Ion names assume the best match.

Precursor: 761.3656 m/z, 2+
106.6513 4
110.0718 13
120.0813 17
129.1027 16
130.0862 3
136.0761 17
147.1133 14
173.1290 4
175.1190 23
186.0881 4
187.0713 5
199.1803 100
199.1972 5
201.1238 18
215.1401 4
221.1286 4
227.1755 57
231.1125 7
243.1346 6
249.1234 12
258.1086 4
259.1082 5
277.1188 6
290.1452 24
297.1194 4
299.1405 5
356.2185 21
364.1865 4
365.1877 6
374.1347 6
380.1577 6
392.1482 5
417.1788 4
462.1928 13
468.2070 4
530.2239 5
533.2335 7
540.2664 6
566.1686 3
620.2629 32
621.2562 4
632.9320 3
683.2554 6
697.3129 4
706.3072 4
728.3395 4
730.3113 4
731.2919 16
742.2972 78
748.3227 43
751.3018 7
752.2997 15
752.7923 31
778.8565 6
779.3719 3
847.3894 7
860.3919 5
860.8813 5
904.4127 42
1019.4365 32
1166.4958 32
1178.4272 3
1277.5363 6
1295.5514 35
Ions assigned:
* 175.1190 = y1
* 290.1452 = y2
* 462.1928 = y4
* 533.2335 = y5
* 620.2629 = y6
* 748.3227 = y7
* 847.3894 = y8
* 904.4127 = y9
* 1019.4365 = y10
* 1295.5514 = y12
* 227.1755 = b2
* 356.2185 = b3
* 730.3113 = y7-H2O
* 731.2919 = y7-NH3
* 1277.5363 = y12-H2O
* 199.1803 = a2
* 215.1401 = internal IE-CO
* 243.1346 = internal IE
* 249.1234 = internal EF-CO
* 259.1082 = internal EF-H2O
* 277.1188 = internal EF
* 374.1347 = internal EFD-H2O
* 392.1482 = internal EFD
* 120.0813 = imm(F)
Match: LIEFDGVQSAGDDR (confidence 0.99)
Calculated mass: 1520.7107 Da
Error: +3.9 ppm
Cleavages seen: 11 of 13
Source protein: Spastin (SPAST, Q9UBP0)
Residues: 466-479
Taxon: Homo sapiens
Neutral mass: 1520.717 Da
Residues whose order the peaks leave open: G11-D12

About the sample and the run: The origin of the sample is Homo sapiens. The sample: material: peripheral blood mononuclear cell nuclear extract; treatment: none (nuclear proteome); extract: nuclear extract, FASP digest; method: label-free, SAX fractionation; fraction: SAX pH 4. MS2 fragmentation method: HCD.